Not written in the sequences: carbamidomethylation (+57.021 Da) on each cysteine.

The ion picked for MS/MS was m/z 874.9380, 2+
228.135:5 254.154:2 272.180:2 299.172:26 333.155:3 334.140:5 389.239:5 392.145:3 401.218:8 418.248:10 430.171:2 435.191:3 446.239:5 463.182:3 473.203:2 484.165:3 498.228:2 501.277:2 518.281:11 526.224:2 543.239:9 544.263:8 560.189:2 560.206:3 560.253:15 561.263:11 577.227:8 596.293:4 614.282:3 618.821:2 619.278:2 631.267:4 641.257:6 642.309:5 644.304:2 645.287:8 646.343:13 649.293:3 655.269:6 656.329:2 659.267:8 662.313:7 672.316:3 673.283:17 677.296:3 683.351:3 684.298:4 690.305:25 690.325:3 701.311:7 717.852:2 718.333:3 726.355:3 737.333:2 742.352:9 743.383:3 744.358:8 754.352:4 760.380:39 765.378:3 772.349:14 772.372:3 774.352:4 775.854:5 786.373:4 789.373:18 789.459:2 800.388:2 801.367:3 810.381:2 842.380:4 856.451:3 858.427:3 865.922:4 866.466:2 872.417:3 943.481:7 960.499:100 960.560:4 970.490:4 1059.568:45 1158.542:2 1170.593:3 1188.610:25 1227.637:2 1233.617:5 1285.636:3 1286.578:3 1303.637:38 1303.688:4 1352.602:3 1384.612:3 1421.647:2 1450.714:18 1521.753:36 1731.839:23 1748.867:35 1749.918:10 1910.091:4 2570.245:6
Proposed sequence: LNAFDEVSINQEEIK (near certain, 99%)
Elemental formula: C76H121N19O28
Error: -0.8 ppm
Cleavages seen: 10 of 14
From protein: Alpha-2-macroglobulin (LOC116038991, A0A8C9XC24)
Residues: 219-233
Fragment annotation: 228.14 is b2+, 299.17 is b3+, 333.16 is internal-NAF, 334.14 is internal-AFD, 389.24 is y3+, 392.15 is internal-FDE, 418.25 is a4+, 446.24 is b4+, 463.18 is internal-AFDE, 518.28 is y4+, 561.26 is b5+, 646.34 is y5+, 662.31 is a6+, 673.28 is b6-NH3+, 690.31 is b6+, 760.38 is y6+, 772.35 is b7-NH3+, 789.37 is b7+, 856.45 is y7-NH3+, 865.92 is precursor-H2O++, 943.48 is y8-NH3+, 960.50 is y8+, 1059.57 is y9+, 1170.59 is y10-H2O+, 1188.61 is y10+, 1285.64 is y11-H2O+, 1303.64 is y11+, 1450.71 is y12+, 1521.75 is y13+, 1748.87 is precursor+

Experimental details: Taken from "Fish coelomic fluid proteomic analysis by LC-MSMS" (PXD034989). enzyme=trypsin. Which instrument? timsTOF Pro.